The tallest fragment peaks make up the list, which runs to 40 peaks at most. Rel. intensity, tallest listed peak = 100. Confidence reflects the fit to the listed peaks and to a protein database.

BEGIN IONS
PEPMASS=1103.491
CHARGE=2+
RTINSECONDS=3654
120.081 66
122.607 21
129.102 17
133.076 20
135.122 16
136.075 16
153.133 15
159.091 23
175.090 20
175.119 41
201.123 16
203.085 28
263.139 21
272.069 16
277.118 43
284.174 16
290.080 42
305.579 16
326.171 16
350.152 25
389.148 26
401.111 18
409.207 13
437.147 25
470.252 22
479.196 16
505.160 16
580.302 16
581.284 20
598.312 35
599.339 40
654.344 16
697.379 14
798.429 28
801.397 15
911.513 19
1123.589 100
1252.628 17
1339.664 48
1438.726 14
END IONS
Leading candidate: AMFEC[+57.0215]EVSEPDITVQWMK[+6.0201] (90%)
Modified residues: carbamidomethylation on C5 and a heavy SILAC label on K18; Formula: C90[13C]6H146N22O31S3; Calculated mass: 2204.9888 Da; Matched intensity: 75%; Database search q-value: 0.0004; Organism: Mus musculus; Residues the ladder does not order: A1-M2, C5-E6, P10-D11
Fragment matches: immonium F (120.081); y1-18 (135.122); y1 (153.133); immonium W (159.091); a2 (175.090); int. TV (201.123); b2 (203.085); int. EC[+57.0215]-18 (272.069); int. FE (277.118); y2 (284.174); int. EC[+57.0215] (290.080); int. PDI (326.171); b3 (350.152); int. C[+57.0215]EV (389.148); int. FEC[+57.0215] (437.147); y3 (470.252); b4 (479.196); y4-18 (580.302); y4-17 (581.284); y4 (598.312); int. PDITVQ (654.344); y5 (697.379); y6 (798.429); y7 (911.513); y9 (1123.589); y10 (1252.628); y11 (1339.664); y12 (1438.726)

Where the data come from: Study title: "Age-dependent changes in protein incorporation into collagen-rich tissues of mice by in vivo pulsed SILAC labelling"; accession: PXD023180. Derived from Mus musculus. Bone/cartilage: DTT/IAA, 4 M GuHCl, trypsin; plasma and cryomilled skin: urea/SDS extraction, methanol/chloroform precipitation, trypsin; C18 SPE. Nano-LC (50 cm EASY-Spray, 60 min gradient) on Orbitrap Fusion Lumos or Q Exactive HF. Conditions of this sample: treatment: pulsed SILAC heavy lysine diet. The protease used was trypsin. Note that fragmentation was by HCD.